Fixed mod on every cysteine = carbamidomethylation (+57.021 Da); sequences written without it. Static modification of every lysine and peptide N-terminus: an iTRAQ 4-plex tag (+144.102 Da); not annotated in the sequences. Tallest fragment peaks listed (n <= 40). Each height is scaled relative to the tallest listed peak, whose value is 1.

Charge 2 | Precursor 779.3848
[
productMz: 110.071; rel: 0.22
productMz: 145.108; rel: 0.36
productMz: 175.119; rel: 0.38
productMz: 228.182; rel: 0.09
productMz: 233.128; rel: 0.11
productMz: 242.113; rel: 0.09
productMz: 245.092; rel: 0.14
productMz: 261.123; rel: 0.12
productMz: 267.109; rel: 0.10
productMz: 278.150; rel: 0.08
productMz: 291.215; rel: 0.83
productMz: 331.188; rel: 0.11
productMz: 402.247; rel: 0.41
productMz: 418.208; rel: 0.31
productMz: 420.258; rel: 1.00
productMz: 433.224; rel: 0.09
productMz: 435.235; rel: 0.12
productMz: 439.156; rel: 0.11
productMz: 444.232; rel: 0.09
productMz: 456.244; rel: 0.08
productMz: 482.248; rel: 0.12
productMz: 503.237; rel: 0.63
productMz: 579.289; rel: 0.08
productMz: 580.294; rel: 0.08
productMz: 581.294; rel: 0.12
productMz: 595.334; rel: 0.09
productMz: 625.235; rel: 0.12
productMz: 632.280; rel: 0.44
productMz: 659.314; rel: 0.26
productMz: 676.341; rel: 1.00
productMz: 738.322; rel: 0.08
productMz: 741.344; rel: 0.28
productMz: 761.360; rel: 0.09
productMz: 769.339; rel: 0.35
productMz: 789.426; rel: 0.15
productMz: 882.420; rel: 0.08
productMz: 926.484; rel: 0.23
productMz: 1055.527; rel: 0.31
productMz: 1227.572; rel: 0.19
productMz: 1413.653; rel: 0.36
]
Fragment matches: 175.119 y1, 435.235 y3, 579.289 y5, 676.341 y6, 789.426 y7, 926.484 y8, 1055.527 y9, 1227.572 y11, 331.188 b1, 503.237 b3, 632.280 b4, 769.339 b5, 882.420 b6, 418.208 y3-NH3, 659.314 y6-NH3, 741.344 a5, 233.128 int PY-CO, 242.113 int PGS, 261.123 int PY, 267.109 int EH, 439.156 int GDEH, 110.071 imm H, 145.108 intact tag
Sequences that fit:
- WGDEHIPGSPYR (confident)
PTMs: only the fixed ones; Mass error: +3.6 ppm; Explained intensity: 61%; Protein's organism: Mus musculus; Measured neutral mass: 1556.755 Da

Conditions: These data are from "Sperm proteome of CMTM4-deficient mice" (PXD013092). Material from Mus musculus was analysed. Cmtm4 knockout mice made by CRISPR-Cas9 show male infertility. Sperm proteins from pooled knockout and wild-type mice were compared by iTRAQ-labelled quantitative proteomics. Experimental condition: material: sperm; itraq mix: Cmtm4 knockout and wild type. Digestion enzyme: trypsin. The instrument used was Q Exactive.